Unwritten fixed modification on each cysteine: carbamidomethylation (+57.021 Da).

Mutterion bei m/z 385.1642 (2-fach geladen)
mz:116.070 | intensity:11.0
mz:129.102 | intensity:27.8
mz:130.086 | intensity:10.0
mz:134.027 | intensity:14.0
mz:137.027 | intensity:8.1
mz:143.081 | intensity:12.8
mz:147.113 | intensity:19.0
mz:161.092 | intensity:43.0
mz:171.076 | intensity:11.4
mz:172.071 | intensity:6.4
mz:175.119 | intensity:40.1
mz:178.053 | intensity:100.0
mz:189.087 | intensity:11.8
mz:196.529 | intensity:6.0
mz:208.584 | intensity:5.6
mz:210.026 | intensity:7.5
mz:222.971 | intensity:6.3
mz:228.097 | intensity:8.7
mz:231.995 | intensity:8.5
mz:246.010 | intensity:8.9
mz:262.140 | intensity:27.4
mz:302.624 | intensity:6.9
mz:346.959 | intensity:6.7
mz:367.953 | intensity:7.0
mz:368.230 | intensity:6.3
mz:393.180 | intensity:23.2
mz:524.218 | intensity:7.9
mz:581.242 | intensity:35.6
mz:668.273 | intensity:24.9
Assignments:
y(1)+: 147.113
y(2)+: 262.140
y(3)+: 393.180
y(4)+: 524.218
y(5)+: 581.242
y(6)+: 668.273
b(2)+: 189.087
y(1)-H2O+: 129.102
y(1)-NH3+: 130.086
b(2)-H2O+: 171.076
b(3)-H2O+: 228.097
a(2)+: 161.092
Candidates, best first: {"TSGMMDK": "99%"}
PTMs: none
Precursor mass error: -1.0 ppm
Share of listed intensity explained: 49%
Bonds covered: 6 of 6
From protein: (rape) hypothetical protein (DARMORV10_A03P32950.1, A0A816WH88)
Protein positions: 23-29
Protein's organism: Brassica napus
Measured neutral mass: 768.314 Da

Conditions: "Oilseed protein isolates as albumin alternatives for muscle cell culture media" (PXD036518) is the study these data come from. The sample: organism: Brassica napus; material: rapeseed protein isolate; extract: alkaline extraction, acid precipitation, soluble at pH 7.2, ultrafiltration 3 kDa. Protein cleavage by trypsin. Fragmentation by HCD; spectra measured on Orbitrap Exploris 480.